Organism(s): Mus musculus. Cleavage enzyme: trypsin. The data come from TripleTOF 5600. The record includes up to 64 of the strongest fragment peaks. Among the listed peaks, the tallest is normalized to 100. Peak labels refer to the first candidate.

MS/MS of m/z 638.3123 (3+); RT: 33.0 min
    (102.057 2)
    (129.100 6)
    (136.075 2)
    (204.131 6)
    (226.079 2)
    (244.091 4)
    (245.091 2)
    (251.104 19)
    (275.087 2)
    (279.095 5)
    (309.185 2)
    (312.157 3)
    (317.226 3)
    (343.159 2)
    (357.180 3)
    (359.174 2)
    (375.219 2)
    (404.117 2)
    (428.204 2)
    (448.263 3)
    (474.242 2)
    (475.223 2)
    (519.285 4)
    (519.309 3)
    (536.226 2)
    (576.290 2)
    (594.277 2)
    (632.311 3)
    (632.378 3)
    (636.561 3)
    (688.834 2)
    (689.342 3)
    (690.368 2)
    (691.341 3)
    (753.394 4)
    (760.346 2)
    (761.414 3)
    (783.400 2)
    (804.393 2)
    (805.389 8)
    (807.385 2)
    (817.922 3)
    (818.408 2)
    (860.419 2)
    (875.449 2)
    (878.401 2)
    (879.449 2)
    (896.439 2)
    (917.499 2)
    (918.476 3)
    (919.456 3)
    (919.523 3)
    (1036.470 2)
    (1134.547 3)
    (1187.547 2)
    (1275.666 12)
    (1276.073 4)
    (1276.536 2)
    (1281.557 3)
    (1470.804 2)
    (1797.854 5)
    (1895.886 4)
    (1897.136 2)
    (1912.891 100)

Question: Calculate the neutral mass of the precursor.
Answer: That works out to 1911.915 Da: (m/z − 1.00728) × 3.

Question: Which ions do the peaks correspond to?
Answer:
129.100,y1-H2O
136.075,imm(Y)
204.131,y2
251.104,a2
279.095,b2
404.117,int(C[Carbamidomethyl]NE)
448.263,y4
519.285,y5
536.226,b4
632.311,parent-H2O+++
632.378,y6
689.342,y12++
753.394,y13++
761.414,y7
817.922,y14++
860.419,b7-H2O
875.449,y8
878.401,b7
1134.547,y10
1281.557,b10
1797.854,y15
1912.891,parent

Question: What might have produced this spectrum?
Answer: {"DYEKDKVC[Carbamidomethyl]NELAMLGK": "99%"}

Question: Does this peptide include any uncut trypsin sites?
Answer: Cleavage was missed after K4 and K6, for a total of 2.

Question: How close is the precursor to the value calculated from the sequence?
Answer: We calculate m/z 638.3096, so the error is +4.2 ppm.